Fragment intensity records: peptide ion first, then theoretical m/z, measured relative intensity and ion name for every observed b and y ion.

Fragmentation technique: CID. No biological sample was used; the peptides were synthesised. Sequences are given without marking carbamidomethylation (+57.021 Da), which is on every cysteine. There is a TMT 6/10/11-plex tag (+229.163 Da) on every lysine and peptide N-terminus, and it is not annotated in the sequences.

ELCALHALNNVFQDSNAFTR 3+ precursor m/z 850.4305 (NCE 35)
247.640; 0.010 "y4++" | 276.167; 0.030 "y2"
359.213; 0.050 "b1" | 423.235; 0.110 "y3"
472.297; 0.060 "b2" | 477.257; 0.820 "b6++"
494.272; 0.050 "y4" | 512.776; 0.850 "b7++"
543.254; 0.030 "y9++" | 569.318; 0.510 "b8++"
592.788; 0.030 "y10++" | 608.315; 0.140 "y5"
626.339; 0.550 "b9++" | 632.328; 0.090 "b3"
649.810; 0.050 "y11++" | 683.361; 1.000 "b10++"
695.347; 0.390 "y6" | 703.365; 0.210 "b4"
706.831; 0.030 "y12++" | 732.895; 0.630 "b11++"
763.373; 0.120 "y13++" | 798.892; 0.090 "y14++"
806.429; 0.510 "b12++" | 810.374; 0.390 "y7"
816.449; 0.770 "b5" | 867.421; 0.100 "y15++"
870.459; 0.220 "b13++" | 923.963; 0.030 "y16++"
927.972; 0.500 "b14++" | 938.433; 0.340 "y8"
953.508; 0.220 "b6" | 959.482; 0.030 "y17++"
971.488; 0.110 "b15++" | 1024.545; 0.090 "b7"
1028.510; 0.110 "b16++" | 1039.497; 0.080 "y18++"
1064.028; 0.220 "b17++" | 1085.501; 0.940 "y9"
1096.039; 0.040 "y19++" | 1137.629; 0.210 "b8"
1184.569; 0.210 "y10" | 1188.086; 0.160 "b19++"
1251.672; 0.020 "b9" | 1298.612; 0.160 "y11"
1412.655; 0.260 "y12" | 1464.783; 0.020 "b11"
1525.739; 0.210 "y13" | 1596.776; 0.100 "y14"
1611.851; 0.010 "b12" | 1733.835; 0.010 "y15"

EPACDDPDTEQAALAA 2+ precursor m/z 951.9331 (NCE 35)
359.213; 0.571 "b1" | 527.303; 0.143 "b3"
673.352; 0.143 "y7" | 687.333; 0.286 "b4"
774.399; 0.286 "y8" | 802.360; 0.429 "b5"
889.426; 0.286 "y9" | 917.387; 1.000 "b6"
986.479; 0.143 "y10" | 1101.506; 0.286 "y11"
1129.467; 0.286 "b8" | 1230.515; 0.286 "b9"
1359.557; 0.429 "b10" | 1487.616; 0.143 "b11"
1544.653; 0.286 "y15" | 1558.653; 0.286 "b12"
1629.690; 0.143 "b13"

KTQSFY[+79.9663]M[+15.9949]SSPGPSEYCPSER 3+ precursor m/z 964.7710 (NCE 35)
344.742; 0.020 "b2++" | 391.194; 0.020 "y3"
408.771; 0.100 "b3++" | 452.287; 0.080 "b4++"
470.695; 0.020 "y7++" | 488.246; 0.280 "y4"
525.821; 0.120 "b5++" | 562.737; 0.090 "y9++"
587.428; 0.050 "b1" | 591.248; 0.020 "y10++"
639.775; 0.570 "y11++" | 647.336; 0.130 "b6++"
648.277; 0.320 "y5" | 683.291; 0.090 "y12++"
688.476; 0.100 "b2" | 720.854; 0.170 "b7++"
726.807; 0.070 "y13++" | 764.370; 0.060 "b8++"
800.324; 0.110 "y14++" | 807.886; 0.110 "b9++"
811.340; 0.270 "y6" | 816.534; 0.090 "b3"
856.412; 0.080 "b10++" | 884.923; 0.120 "b11++"
903.566; 0.060 "b4" | 921.839; 0.050 "y15++"
933.449; 0.430 "b12++" | 940.383; 0.120 "y7"
1027.415; 0.060 "y8" | 1038.889; 0.010 "y17++"
1041.486; 0.050 "b14++" | 1050.635; 0.060 "b5"
1123.018; 0.160 "b15++" | 1124.468; 0.290 "y9"
1153.443; 0.030 "y19++" | 1181.489; 0.180 "y10"
1203.033; 0.220 "b16++" | 1278.542; 1.000 "y11"
1293.664; 0.050 "b6" | 1295.076; 0.020 "b18++"
1359.597; 0.120 "b19++" | 1365.574; 0.110 "y12"
1440.700; 0.030 "b7" | 1452.606; 0.070 "y13"
1527.732; 0.010 "b8" | 1599.641; 0.020 "y14"
1614.764; 0.040 "b9"